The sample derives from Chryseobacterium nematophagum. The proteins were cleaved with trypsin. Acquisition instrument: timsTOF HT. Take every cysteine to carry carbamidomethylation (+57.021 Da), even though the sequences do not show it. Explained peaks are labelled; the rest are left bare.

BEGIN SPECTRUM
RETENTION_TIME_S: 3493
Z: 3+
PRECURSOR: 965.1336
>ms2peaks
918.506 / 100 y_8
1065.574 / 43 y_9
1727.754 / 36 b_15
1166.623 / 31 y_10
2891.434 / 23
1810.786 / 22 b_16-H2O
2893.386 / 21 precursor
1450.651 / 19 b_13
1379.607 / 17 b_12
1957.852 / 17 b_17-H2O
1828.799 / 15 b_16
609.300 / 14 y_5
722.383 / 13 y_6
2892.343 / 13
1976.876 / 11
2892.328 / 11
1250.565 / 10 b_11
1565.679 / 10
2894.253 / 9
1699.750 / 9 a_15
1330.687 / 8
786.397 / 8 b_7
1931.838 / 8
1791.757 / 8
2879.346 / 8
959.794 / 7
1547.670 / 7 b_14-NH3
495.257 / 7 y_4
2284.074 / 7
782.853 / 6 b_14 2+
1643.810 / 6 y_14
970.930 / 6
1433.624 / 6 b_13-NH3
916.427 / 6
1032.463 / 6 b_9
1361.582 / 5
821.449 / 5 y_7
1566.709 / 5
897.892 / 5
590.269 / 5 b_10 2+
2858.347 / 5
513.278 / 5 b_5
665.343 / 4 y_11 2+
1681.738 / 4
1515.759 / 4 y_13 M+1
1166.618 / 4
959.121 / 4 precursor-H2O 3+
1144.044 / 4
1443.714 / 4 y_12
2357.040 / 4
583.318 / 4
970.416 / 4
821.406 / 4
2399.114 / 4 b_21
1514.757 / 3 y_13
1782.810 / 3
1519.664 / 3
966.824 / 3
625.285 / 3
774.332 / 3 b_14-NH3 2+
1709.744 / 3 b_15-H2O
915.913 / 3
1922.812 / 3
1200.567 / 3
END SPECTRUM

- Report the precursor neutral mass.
  Evaluating 3 × (m/z − 1.00728) gives 2892.379 Da.

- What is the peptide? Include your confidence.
  1) KNNGVCIMDFAEANYTFPVINSNFK 0.99

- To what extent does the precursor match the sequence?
  Computed m/z 965.1264, giving +7.4 ppm error.

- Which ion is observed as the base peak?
  m/z 918.506: y_8, the last 8 residues (PVINSNFK), charge 1+.

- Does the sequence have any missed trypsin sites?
  Number missed: 1, directly after K1.